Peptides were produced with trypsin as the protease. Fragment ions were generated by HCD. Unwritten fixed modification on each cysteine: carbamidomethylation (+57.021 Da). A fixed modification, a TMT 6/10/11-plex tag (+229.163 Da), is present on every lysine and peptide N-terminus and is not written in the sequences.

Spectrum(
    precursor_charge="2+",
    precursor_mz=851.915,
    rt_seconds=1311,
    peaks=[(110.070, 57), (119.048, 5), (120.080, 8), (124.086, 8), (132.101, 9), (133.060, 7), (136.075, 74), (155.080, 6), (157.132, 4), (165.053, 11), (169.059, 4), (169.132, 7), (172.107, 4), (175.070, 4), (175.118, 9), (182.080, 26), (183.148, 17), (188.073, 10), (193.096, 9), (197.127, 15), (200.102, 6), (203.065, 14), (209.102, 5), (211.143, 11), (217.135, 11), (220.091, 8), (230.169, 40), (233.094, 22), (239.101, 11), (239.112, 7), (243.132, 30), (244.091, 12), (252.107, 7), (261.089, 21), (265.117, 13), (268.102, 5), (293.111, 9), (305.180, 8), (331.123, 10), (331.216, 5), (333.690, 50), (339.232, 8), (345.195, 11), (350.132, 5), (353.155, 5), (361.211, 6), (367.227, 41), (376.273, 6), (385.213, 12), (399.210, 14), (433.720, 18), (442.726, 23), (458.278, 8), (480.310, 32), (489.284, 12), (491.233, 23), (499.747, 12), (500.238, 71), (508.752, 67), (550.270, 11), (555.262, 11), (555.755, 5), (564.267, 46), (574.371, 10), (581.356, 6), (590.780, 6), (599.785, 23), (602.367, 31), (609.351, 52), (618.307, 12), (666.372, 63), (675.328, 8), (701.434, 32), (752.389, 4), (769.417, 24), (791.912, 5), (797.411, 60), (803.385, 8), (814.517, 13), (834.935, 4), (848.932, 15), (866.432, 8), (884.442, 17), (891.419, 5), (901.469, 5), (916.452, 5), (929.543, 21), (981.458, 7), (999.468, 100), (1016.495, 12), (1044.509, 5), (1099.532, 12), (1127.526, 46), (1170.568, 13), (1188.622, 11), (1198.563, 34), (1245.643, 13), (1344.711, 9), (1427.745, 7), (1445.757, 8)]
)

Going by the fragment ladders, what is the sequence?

The precursor is at m/z 851.915, its charge is 2+, and its neutral mass is 1701.815 Da.

Start at 1.007 (a proton) and follow the b series from the N-terminus:
b1 367.227: +366.220 = H with the terminal +229.16
b2 480.310: +113.083 = L/I
b3 609.351: +129.041 = E
b4 666.372: +57.021 = G
b5 797.411: +131.039 = M
b6 884.442: +87.031 = S
b7 999.468: +115.026 = D
b8 1127.526: +128.058 = Q
b9 1198.563: +71.037 = A
MH+ - H2O - last b ion: 486.25 = unidentified residues

From these steps alone: HLEGMSDQA{486.25}. Leu and Ile weigh the same, so both are written L.

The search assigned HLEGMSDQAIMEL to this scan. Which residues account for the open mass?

486.25 = IMEL (calculated 486.251)
The whole peptide comes to 1701.827 Da, against 1701.815 measured.

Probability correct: 0.99
Fragment ions: {"132.101": "y1", "367.227": "b1", "480.310": "b2", "609.351": "b3", "666.372": "b4", "797.411": "b5", "884.442": "b6", "442.726": "b6^2", "999.468": "b7", "500.238": "b7^2", "1127.526": "b8", "564.267": "b8^2", "1198.563": "b9", "599.785": "b9^2", "243.132": "y2-H2O", "866.432": "b6-H2O", "433.720": "b6-H2O^2", "981.458": "b7-H2O", "491.233": "b7-H2O^2", "555.262": "b8-H2O^2", "555.755": "b8-NH3^2", "590.780": "b9-H2O^2", "339.232": "a1", "581.356": "a3", "769.417": "a5", "1099.532": "a8", "1170.568": "a9", "172.107": "int QA-CO", "175.070": "int SD-CO", "200.102": "int QA", "203.065": "int SD", "233.094": "int ME-CO", "244.091": "int DQ", "261.089": "int ME", "331.123": "int SDQ", "110.070": "immonium H", "230.169": "intact tag"}